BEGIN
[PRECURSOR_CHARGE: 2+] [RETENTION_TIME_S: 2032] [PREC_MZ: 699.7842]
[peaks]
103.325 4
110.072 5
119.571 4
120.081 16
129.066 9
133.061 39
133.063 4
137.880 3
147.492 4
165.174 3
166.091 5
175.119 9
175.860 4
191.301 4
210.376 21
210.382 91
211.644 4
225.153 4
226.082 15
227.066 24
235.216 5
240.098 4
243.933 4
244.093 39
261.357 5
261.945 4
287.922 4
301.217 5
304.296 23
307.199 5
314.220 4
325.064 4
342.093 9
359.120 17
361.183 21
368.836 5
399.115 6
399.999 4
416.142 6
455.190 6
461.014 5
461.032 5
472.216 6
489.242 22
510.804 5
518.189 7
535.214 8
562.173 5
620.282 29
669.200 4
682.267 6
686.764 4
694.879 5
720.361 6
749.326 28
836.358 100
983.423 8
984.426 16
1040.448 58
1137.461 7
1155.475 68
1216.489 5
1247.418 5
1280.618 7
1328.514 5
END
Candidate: DQDGFSEMQGER
Confidence: very high, 99%
Mods: none
Molecular formula: C55H83N17O24S
Calculated mass: 1397.5518 Da
Error: +1.5 ppm
Matched intensity: 56%
Source protein: Zinc finger protein 805 (ZNF805, Q5CZA5)
Assignments: 120.081 [imm F], 175.119 [y1], 226.082 [b2-H2O], 227.066 [b2-NH3], 244.093 [b2], 342.093 [b3-NH3], 359.120 [b3], 361.183 [y3], 399.115 [b4-NH3], 416.142 [b4], 472.216 [y4-NH3], 489.242 [y4], 620.282 [y5], 749.326 [y6], 836.358 [y7], 983.423 [y8], 1040.448 [y9], 1137.461 [y10-H2O], 1155.475 [y10]

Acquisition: Species: Homo sapiens. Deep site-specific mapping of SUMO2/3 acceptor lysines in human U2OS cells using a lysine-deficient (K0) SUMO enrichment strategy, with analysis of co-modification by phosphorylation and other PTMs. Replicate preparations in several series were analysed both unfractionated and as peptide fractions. Sample details: strain: U2OS; material: cells; method: Q Exactive HF; fraction: F0. The peptides come from proteins digested with trypsin. The fragmentation method was HCD.